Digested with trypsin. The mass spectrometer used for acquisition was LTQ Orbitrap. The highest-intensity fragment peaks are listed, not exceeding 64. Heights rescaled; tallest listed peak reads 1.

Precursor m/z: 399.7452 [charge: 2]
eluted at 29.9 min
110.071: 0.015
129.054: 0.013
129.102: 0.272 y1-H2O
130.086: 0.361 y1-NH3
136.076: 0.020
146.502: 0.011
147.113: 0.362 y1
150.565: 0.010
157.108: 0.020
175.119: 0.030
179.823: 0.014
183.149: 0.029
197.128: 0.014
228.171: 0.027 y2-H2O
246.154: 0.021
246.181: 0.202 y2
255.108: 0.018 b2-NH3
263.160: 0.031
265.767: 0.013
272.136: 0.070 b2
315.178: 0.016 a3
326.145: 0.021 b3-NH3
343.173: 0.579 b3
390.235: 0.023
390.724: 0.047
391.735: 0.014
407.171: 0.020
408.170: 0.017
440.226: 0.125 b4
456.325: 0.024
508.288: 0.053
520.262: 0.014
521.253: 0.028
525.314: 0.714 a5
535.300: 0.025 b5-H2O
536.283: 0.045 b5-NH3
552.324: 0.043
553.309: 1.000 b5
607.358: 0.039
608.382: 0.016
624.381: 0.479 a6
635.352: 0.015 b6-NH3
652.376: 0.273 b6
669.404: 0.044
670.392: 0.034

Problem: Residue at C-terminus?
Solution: Lysine [K].

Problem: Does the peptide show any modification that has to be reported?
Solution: No.

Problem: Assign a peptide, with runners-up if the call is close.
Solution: RDAPIVK
ID confidence: 0.98

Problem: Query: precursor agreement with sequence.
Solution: Theoretical m/z 399.7452; mass error -0.1 ppm.

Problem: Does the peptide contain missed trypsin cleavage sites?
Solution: 1: after R1.

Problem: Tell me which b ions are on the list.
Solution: b2, b3, b4, b5 and b6.